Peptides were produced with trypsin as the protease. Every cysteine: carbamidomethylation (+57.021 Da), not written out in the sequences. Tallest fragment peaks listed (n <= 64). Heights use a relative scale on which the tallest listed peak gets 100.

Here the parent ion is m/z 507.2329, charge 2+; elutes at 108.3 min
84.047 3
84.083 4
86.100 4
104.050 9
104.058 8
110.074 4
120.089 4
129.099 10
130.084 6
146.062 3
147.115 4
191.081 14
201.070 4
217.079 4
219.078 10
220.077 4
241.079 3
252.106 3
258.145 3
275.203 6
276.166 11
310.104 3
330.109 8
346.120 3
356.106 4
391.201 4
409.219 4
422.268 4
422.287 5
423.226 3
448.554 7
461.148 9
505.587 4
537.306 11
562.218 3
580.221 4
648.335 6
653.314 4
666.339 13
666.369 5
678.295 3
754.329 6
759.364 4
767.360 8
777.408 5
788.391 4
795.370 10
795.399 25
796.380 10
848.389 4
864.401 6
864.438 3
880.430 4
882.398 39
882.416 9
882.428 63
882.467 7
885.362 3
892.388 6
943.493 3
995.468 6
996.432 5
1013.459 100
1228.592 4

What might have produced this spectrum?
{"MSEEDFKK": 0.99}

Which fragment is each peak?
84.083	immonium K-NH3
104.050	immonium M
129.099	y1-H2O
130.084	y1-NH3
147.115	y1
191.081	a2
201.070	b2-H2O
219.078	b2
220.077	b2 M+1
275.203	y2
330.109	b3-H2O
346.120	internal-SEE
391.201	internal-DFK
422.268	y3
461.148	internal-SEED
537.306	y4
648.335	y5-H2O
666.339	y5
777.408	y6-H2O
795.399	y6
864.401	y7-H2O
882.416	y7
1013.459	prec

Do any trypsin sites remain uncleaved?
1 skipped, after K7.

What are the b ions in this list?
b2.